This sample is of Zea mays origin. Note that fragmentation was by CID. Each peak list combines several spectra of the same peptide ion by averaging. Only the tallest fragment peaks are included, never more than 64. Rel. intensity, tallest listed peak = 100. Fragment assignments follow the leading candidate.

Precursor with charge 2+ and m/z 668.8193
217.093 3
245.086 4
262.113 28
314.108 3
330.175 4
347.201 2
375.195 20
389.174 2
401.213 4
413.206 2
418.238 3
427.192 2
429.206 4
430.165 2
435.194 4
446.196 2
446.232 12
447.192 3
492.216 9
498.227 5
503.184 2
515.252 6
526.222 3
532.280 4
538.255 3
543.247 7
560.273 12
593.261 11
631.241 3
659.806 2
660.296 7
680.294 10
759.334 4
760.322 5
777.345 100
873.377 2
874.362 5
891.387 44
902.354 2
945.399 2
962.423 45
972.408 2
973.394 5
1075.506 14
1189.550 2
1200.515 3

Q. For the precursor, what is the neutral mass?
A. 1335.624 Da, obtained as 2 × (m/z − 1.00728).

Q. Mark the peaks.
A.
y3: 435.19
y4: 492.22
y5: 593.26
y6: 680.29
y7: 777.35
y7++: 389.17
y8: 891.39
y8++: 446.20
y9: 962.42
y10: 1075.51
y10++: 538.26
y11: 1189.55
b2: 262.11
b3: 375.20
b4: 446.23
b5: 560.27
y7-H2O: 759.33
y7-NH3: 760.32
y8-H2O: 873.38
y8-NH3: 874.36
y9-NH3: 945.40
b2-NH3: 245.09
b4-NH3: 429.21
b5-NH3: 543.25
a3: 347.20
a4: 418.24
a5: 532.28
p-H2O++: 659.81
p-NH3++: 660.30
internal-NIAN: 413.21
internal-PSTGC(+57.02): 503.18
internal-PSTGC(+57.02)Q: 631.24

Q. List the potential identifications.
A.
- FNIANPSTGC(+57.02)QK, 99%

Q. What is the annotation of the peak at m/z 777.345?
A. At m/z 777.345 the ion is y7, which denotes the last 7 residues (PSTGCQK), charge 1+.

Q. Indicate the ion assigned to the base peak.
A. Peak at m/z 777.345, assigned y7: the last 7 residues (PSTGCQK), charge 1+.